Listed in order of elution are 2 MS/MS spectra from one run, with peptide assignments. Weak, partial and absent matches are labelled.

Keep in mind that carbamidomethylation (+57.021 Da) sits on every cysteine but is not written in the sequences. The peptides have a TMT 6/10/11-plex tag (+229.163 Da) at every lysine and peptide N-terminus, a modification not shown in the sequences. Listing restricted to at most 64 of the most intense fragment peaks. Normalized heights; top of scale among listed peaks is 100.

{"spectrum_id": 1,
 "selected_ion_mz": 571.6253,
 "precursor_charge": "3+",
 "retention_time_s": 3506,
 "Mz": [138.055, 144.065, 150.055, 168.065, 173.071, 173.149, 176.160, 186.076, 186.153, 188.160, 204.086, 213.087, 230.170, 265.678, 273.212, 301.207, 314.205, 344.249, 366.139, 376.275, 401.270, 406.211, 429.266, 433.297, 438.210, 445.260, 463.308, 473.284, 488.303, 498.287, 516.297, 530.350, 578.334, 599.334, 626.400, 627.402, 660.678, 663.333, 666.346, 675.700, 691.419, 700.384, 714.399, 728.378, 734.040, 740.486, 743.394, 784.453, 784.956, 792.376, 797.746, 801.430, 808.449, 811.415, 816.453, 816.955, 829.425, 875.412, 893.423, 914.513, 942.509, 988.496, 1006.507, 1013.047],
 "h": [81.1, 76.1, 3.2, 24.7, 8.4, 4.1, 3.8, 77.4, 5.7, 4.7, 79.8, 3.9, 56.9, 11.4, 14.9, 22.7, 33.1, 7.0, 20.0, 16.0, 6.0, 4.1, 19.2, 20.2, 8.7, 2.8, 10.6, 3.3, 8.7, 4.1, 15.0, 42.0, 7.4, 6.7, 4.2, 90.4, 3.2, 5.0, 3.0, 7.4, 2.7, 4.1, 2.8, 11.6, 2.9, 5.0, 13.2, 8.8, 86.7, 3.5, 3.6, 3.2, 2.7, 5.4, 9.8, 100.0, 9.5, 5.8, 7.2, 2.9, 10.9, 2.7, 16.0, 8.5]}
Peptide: AQSM[Oxidation]ET[Phospho]LPPGK
Confidence: strong
Fragment assignments: 376.28 -> y1, 433.30 -> y2, 530.35 -> y3, 265.68 -> y3++, 627.40 -> y4, 314.21 -> y4++, 740.49 -> y5, 301.21 -> b1, 429.27 -> b2, 516.30 -> b3, 663.33 -> b4, 792.38 -> b5, 498.29 -> b3-H2O, 599.33 -> b4-CH4SO, 728.38 -> b5-CH4SO, 875.41 -> b6-H3PO4, 988.50 -> b7-H3PO4, 273.21 -> a1, 401.27 -> a2, 488.30 -> a3, 230.17 -> cleaved tag

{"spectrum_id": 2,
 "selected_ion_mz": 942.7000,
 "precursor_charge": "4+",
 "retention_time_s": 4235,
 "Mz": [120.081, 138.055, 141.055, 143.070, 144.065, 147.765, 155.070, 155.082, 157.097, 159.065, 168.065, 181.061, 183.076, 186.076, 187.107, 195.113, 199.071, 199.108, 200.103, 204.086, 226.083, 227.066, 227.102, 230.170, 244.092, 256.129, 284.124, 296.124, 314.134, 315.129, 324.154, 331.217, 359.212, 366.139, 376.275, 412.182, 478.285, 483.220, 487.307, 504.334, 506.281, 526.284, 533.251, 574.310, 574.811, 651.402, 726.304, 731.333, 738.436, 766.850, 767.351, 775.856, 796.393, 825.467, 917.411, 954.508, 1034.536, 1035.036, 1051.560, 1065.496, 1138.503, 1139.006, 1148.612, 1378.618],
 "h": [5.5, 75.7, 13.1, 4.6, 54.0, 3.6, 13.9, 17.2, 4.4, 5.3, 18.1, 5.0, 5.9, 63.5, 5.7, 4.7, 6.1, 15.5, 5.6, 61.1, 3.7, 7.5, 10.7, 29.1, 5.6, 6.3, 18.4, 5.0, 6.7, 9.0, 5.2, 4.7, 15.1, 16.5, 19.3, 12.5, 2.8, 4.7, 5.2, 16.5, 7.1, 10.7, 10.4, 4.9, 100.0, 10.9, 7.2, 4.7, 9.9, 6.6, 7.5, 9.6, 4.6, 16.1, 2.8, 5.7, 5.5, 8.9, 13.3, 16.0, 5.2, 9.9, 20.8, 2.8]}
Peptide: EFHH[Oxidation]GPDPTDTAPGEQAQDVASSPPESSFQK
Confidence: very weak
Alternatives: EFH[Oxidation]HGPDPTDTAPGEQAQDVASSPPESSFQK [very weak]
Too few site-determining ions to place the modification firmly.
Fragment assignments for the leading candidate: 376.28 -> y1, 504.33 -> y2, 651.40 -> y3, 738.44 -> y4, 825.47 -> y5, 954.51 -> y6, 1051.56 -> y7, 526.28 -> y7++, 1148.61 -> y8, 574.81 -> y8++, 359.21 -> b1, 506.28 -> b2, 796.39 -> b4, 1065.50 -> b7, 533.25 -> b7++, 1378.62 -> b10, 775.86 -> b12++, 917.41 -> b15++, 1138.50 -> b19++, 487.31 -> y2-NH3, 1034.54 -> y7-NH3, 731.33 -> b11-H2O++, 766.85 -> b12-H2O++, 331.22 -> a1, 478.29 -> a2, 284.12 -> PGE internal, 296.12 -> DPT-H2O internal, 314.13 -> DPT internal, 315.13 -> GEQ internal, 324.15 -> PPE internal, 412.18 -> PGEQ internal, 483.22 -> PGEQA internal, 120.08 -> immonium F, 230.17 -> cleaved tag, 767.35 -> b12-H2O++ isotope, 1139.01 -> b19++ isotope

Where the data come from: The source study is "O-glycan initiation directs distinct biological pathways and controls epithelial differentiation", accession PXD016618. Organism(s): Homo sapiens. Sample conditions: run type: fraction series; strain: HaCaT; material: keratinocyte cell line; extract: Jacalin lectin enriched desialylated O-glycopeptides; method: TMT10plex, Orbitrap Fusion, HCD/ETD; mixed conditions: wild type, GALNT1 knockout, GALNT2 knockout, GALNT3 knockout (three clones each); fraction: high pH fraction 3. Protein cleavage by trypsin.